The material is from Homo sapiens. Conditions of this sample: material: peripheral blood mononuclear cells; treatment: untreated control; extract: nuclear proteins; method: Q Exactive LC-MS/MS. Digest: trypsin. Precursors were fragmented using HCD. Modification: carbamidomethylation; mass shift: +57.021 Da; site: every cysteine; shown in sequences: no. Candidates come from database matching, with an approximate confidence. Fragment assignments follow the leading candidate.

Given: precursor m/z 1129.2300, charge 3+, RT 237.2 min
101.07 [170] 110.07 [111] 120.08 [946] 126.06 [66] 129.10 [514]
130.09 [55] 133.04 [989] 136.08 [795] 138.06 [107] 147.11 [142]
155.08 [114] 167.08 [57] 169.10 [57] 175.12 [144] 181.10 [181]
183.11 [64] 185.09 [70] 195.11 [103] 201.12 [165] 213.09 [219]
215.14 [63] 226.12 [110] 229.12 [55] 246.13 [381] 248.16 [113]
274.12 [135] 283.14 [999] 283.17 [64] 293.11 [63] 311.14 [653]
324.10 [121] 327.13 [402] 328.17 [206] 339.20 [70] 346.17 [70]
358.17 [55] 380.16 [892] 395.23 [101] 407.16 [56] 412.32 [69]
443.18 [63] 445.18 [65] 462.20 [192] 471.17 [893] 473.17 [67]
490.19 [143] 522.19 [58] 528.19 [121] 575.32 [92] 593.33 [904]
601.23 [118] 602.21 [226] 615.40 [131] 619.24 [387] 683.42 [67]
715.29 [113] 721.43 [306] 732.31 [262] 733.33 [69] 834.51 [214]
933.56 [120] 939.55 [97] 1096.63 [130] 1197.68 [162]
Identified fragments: 283.14 -> a2 | 133.04 -> C(cam) immonium | 120.08 -> F immonium | 593.33 -> y5 | 471.17 -> b3 | 136.08 -> Y immonium | 311.14 -> b2 | 129.10 -> y1-H2O | 327.13 -> int PDN | 619.24 -> int PDNYE | 246.13 -> int CL-CO | 721.43 -> y6 | 213.09 -> int PD | 834.51 -> y7 | 328.17 -> int PTF-H2O | 201.12 -> int SL | 1197.68 -> y10 | 490.19 -> int PDNY | 147.11 -> y1 | 274.12 -> int CL | 1096.63 -> y9 | 324.10 -> int YC | 933.56 -> y8 | 248.16 -> y2 | 395.23 -> y3 | 575.32 -> y5-H2O | 346.17 -> int PTF | 185.09 -> int PD-CO | 183.11 -> int SL-H2O | 215.14 -> int IT | 443.18 -> a3 | 293.11 -> int YE | 522.19 -> int DNYE | 407.16 -> int NYE | 229.12 -> int ID | 130.09 -> y1-NH3
First choice: FYCLPDNYEIIDSSLEDITYVLKPTFTK picked at isotope +1
Confidence in the match: fairly confident
Other possibilities: nothing close
Theoretical neutral mass: 3383.6523 Da | Explained intensity: 74% | Taxon: Homo sapiens | Observed mass: 3384.668 Da (M+1 peak) | Stretches of unproven order: F1-Y2, L4-I18, P24-T25